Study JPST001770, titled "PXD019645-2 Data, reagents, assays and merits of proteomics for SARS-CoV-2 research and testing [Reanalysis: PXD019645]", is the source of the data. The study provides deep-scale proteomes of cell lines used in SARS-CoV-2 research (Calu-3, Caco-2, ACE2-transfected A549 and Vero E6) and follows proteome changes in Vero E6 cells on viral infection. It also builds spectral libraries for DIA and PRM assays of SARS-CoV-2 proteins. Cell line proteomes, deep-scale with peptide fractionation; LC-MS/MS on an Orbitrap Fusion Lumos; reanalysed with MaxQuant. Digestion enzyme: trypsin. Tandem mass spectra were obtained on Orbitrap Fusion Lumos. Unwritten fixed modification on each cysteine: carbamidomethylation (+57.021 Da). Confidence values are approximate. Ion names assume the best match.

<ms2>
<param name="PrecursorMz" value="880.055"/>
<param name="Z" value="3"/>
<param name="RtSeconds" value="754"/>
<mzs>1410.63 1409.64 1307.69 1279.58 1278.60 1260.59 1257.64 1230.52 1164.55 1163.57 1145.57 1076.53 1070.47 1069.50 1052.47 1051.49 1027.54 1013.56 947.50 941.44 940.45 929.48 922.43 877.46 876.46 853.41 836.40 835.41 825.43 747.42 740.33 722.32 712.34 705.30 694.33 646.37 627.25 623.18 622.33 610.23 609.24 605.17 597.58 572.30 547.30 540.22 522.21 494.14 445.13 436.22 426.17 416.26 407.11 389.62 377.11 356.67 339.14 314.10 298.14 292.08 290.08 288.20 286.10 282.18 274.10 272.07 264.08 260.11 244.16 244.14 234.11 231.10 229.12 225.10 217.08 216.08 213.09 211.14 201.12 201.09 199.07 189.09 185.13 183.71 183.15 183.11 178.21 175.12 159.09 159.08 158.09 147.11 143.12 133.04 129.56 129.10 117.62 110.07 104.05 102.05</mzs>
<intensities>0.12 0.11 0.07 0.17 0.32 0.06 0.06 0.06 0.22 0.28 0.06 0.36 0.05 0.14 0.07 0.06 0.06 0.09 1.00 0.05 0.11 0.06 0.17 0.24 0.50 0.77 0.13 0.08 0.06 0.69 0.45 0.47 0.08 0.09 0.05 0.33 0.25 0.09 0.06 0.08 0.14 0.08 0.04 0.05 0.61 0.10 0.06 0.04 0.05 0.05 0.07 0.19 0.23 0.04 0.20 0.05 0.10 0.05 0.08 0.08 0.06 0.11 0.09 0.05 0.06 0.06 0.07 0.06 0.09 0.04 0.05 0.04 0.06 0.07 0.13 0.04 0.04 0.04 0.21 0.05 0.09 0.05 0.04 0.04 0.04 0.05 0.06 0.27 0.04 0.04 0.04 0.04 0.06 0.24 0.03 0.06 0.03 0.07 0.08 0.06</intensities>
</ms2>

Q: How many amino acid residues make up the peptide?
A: It contains 23 residues.

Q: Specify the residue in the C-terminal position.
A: Arginine, written R.

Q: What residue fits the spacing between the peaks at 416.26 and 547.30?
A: The gap is 131.04, which matches methionine (M), residue mass 131.04.

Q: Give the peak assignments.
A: 947.50: y8; 853.41: b8; 747.42: y6; 547.30: y4; 876.46: y7; 722.32: b7-H2O; 740.33: b7; 1076.53: y9; 646.37: y5; 1278.60: y11; 1163.57: y10; 175.12: y1; 627.25: b6; 133.04: immonium C(cam); 407.11: internal CMD; 201.12: internal SL; 377.11: internal SEC; 416.26: y3; 922.43: b9-H2O; 1069.50: b10; 609.24: b6-H2O; 217.08: internal SE; 836.40: b8-NH3; 288.20: y2; 940.45: b9; 1409.64: y12; 339.14: b3; 540.22: b5; 199.07: internal SE-H2O; 104.05: immonium M; 292.08: internal CM; 712.34: a7; 610.23: b6-NH3; 835.41: b8-H2O; 264.08: internal CM-CO; 225.10: internal SH; 426.17: b4; 1052.47: b10-NH3; 110.07: immonium H; 1260.59: y11-H2O; 522.21: b5-H2O; 260.11: internal MQ; 290.08: internal EC; 929.48: y8-H2O; 102.05: immonium E; 1051.49: b10-H2O; 1145.57: y10-H2O; 272.07: internal EC-H2O; 189.09: internal SE-CO; 201.09: internal EA; 183.11: internal SL-H2O; 213.09: internal ET-H2O; 158.09: y1-NH3; 231.10: internal ET; 494.14: internal CMDS

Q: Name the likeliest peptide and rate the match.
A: NSHSNSLISECMDSEAETVMQLR
Est. probability: 0.99
Close rivals: none